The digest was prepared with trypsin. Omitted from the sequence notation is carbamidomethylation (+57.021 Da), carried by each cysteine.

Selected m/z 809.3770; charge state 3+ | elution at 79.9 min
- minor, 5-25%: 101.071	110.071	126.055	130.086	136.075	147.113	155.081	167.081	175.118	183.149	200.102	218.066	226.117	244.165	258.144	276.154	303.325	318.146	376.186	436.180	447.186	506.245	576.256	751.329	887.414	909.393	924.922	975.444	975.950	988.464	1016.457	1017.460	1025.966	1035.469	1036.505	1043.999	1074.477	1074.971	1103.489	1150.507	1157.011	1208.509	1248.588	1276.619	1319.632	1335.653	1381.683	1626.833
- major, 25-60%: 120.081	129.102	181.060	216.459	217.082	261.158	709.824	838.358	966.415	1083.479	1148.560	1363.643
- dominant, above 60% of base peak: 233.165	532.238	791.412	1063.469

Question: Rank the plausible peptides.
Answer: IFDTTLRDGEQSPGASMNTEEK
ID confidence: very strong, 99%
Alternatives: none

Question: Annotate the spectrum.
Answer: [(1063.47, "y10"), (532.24, "y10^2"), (233.17, "a2"), (1083.48, "y20^2"), (120.08, "Imm-F"), (966.42, "y9"), (217.08, "int DT"), (129.10, "y1-H2O"), (1148.56, "b10"), (261.16, "b2"), (838.36, "y7"), (1363.64, "b12"), (1157.01, "y21^2"), (1025.97, "y19^2"), (1074.97, "y20-NH3^2"), (1017.46, "y19-NH3^2"), (1335.65, "a12"), (924.92, "y17^2"), (1276.62, "b11"), (155.08, "int PG"), (130.09, "y1-NH3"), (1074.48, "y20-H2O^2"), (147.11, "y1"), (376.19, "b3"), (751.33, "y6"), (101.07, "Imm-Q"), (1150.51, "y11"), (975.95, "y18^2 M+1"), (258.14, "y2-H2O"), (276.15, "y2"), (506.25, "y4"), (909.39, "y8"), (226.12, "int PGA"), (975.44, "y18^2")]

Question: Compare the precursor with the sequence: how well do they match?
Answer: Error in ppm: +1.0 (calculated m/z 809.3762).